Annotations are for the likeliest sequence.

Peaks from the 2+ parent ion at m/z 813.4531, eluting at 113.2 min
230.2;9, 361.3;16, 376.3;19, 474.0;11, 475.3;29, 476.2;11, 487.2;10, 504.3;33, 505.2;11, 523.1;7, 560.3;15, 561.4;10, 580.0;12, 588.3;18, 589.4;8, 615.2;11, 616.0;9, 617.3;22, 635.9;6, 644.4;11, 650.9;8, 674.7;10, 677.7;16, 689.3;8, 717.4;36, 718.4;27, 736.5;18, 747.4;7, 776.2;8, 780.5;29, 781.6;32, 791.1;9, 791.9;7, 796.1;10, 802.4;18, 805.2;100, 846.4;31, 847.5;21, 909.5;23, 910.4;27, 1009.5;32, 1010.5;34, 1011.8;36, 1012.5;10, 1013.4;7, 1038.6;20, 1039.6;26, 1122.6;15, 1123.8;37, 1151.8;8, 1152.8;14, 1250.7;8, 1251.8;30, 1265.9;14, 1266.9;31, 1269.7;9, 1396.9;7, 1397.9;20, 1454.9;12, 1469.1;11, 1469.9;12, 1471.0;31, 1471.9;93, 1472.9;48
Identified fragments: {"y1": 376.3, "y2": 504.3, "y3": 617.3, "y4": 780.5, "y5": 909.5, "y6": 1038.6, "y7": 1151.8, "b1": 361.3, "b2": 475.3, "b3": 588.3, "b4": 717.4, "b5": 846.4, "b6": 1009.5, "b7": 1122.6, "b8": 1250.7, "y2-NH3": 487.2, "a3": 560.3, "b2 13C": 476.2, "y2 13C": 505.2, "b3 13C": 589.4, "b5 13C": 847.5}
Sequence: [TMT6plex]-MNLQ[Deamidated]EYIQK[TMT6plex] (confident)
Modified residues: a TMT 6/10/11-plex tag on the N-terminus, deamidation on Q4 and a TMT 6/10/11-plex tag on K9; Formula: C67[13C]8H122N14[15N]2O21S; Theoretical neutral mass: 1624.8900 Da; Share of listed intensity explained: 32%; Backbone bonds with an ion: 8 of 8; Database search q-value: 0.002; Protein's organism: Paratrimastix pyriformis; Neutral mass: 1624.892 Da; Order not shown by the fragments: none

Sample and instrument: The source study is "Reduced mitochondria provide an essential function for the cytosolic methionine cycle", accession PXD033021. Organism(s): Paratrimastix pyriformis. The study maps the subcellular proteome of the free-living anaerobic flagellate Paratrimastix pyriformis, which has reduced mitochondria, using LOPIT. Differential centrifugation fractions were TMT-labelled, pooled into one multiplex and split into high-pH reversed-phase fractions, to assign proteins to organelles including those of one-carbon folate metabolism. Sample details: material: cells; tmt channels: differential centrifugation subcellular fractions (LOPIT). The protease used was trypsin. Instrument: Orbitrap Fusion (fragmentation by CID). MS2 resolution: low (0.5 m/z tolerance).